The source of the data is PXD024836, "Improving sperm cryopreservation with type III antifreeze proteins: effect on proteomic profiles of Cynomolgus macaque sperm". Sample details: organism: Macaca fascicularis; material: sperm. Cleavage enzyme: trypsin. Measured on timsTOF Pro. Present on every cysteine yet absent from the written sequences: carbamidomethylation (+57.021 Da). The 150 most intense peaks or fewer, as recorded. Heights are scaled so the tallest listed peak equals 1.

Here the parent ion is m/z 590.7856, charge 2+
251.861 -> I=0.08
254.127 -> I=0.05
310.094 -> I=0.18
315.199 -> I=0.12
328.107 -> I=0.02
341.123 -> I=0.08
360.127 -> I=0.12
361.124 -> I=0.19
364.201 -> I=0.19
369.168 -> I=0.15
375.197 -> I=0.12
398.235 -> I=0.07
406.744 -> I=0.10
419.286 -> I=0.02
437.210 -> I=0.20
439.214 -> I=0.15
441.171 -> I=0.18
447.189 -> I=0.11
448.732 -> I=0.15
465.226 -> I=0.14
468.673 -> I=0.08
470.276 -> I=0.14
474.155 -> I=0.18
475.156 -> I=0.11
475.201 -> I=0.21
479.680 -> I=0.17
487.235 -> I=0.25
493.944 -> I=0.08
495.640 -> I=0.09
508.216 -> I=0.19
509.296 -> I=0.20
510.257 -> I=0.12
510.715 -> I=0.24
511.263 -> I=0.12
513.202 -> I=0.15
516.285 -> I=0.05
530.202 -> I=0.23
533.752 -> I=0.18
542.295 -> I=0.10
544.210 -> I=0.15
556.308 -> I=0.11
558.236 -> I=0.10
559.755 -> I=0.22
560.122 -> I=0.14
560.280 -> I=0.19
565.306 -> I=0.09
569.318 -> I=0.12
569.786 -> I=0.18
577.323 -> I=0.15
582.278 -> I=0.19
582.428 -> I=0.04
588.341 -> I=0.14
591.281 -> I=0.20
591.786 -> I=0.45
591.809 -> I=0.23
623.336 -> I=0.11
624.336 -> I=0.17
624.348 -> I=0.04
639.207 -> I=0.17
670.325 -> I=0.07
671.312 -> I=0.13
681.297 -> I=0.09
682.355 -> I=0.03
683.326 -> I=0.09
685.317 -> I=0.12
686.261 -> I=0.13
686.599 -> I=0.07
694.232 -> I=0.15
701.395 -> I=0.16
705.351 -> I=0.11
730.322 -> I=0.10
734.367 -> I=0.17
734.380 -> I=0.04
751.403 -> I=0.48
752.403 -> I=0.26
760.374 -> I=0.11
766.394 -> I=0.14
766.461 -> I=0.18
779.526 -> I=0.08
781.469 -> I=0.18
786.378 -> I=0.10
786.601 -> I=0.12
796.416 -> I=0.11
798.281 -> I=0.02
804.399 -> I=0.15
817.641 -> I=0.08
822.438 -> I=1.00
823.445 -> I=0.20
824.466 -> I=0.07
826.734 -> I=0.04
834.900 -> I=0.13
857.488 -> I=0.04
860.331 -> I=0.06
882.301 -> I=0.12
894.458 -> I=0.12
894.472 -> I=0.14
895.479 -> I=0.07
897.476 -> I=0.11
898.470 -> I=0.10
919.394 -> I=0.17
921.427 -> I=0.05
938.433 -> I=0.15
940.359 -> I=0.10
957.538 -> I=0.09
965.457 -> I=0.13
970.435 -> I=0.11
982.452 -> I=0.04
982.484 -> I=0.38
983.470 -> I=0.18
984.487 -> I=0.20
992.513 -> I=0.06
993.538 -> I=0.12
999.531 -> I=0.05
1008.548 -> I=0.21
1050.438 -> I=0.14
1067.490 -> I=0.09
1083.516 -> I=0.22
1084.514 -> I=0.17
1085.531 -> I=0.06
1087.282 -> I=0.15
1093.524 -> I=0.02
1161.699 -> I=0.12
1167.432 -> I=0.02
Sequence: PTCAQLFTSR
Chance of being right: 0.99
Mods: only the fixed ones
Elemental formula: C50H81N15O16S
Monoisotopic mass: 1179.5706 Da
Backbone bonds with an ion: 4 of 9
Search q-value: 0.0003
Marked peaks: 341.123 b3-H2O; 360.127 internal CAQ; 510.257 y4; 533.752 y9-NH3++; 582.278 parent-NH3++; 671.312 b6; 734.380 y6-NH3; 751.403 y6; 752.403 y6 isotope; 822.438 y7; 823.445 y7 isotope; 1083.516 y9; 1084.514 y9 isotope